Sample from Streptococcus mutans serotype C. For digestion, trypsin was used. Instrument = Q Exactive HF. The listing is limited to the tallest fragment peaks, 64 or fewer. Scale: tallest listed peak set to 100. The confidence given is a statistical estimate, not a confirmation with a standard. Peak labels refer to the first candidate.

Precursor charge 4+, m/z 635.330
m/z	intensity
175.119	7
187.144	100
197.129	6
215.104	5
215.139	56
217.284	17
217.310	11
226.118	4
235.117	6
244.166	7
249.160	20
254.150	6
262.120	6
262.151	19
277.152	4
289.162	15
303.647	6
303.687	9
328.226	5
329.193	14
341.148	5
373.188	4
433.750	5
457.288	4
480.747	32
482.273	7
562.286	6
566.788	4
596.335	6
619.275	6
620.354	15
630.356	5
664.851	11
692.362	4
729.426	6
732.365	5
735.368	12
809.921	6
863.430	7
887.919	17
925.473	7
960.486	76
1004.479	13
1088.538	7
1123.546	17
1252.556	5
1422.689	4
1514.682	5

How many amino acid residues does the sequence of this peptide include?
Its length is 22 residues.

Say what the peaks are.
m/z 175.119: y1
m/z 329.193: y3
m/z 457.288: y4
m/z 620.354: y5
m/z 735.368: y6
m/z 863.430: y7
m/z 960.486: y8
m/z 480.747: y8++
m/z 1123.546: y9
m/z 562.286: y9++
m/z 1422.689: y12
m/z 809.921: y14++
m/z 215.139: b2
m/z 328.226: b3
m/z 197.129: b2-H2O
m/z 187.144: a2
m/z 226.118: internal PQ
m/z 249.160: internal LY-CO
m/z 254.150: internal PVG
m/z 277.152: internal LY
m/z 373.188: internal PM(ox)K

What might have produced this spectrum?
TLLYGPM(ox)KPVGLEYPQDYKGPR
Match confidence: 99%

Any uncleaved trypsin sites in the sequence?
The chain stayed uncut after K19, which makes 1.